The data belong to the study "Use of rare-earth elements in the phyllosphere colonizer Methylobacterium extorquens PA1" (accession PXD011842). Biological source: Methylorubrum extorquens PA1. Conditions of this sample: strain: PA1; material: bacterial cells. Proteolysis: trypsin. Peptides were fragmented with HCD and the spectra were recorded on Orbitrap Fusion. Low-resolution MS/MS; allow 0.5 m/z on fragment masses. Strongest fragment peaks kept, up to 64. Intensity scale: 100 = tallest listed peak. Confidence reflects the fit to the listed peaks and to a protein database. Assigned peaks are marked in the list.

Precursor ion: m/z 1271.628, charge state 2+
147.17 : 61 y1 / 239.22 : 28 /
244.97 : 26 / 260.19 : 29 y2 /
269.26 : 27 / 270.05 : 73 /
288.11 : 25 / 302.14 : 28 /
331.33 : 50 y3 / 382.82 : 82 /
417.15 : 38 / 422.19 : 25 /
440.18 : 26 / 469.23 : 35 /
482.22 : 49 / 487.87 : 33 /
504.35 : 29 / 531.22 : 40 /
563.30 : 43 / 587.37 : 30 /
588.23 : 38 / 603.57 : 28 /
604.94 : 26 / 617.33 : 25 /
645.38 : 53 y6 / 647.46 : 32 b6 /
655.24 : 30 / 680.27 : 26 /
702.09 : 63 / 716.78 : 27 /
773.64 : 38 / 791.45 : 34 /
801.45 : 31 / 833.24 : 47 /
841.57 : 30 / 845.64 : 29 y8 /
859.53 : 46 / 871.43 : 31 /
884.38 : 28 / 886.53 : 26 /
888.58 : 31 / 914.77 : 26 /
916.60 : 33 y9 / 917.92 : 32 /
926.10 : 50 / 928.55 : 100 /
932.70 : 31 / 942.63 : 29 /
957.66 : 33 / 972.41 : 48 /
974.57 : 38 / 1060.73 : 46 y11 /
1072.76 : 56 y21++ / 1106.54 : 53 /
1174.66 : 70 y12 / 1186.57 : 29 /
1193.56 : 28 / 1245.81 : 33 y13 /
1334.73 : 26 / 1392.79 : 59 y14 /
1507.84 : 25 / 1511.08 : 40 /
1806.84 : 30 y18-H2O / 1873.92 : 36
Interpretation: LVDATFADVAFFANSGAEANEAAIK (confidence 0.99)
Explained intensity: 24% | Bonds covered: 12 of 24 | Protein match: Acetylornithine aminotransferase (argD, A0A2N9AL58) | Observed mass: 2541.241 Da | Order not fixed by the main ion series: L1-A4, T5-F6, A7-F11, S15-G16, E18-A19, N20-A22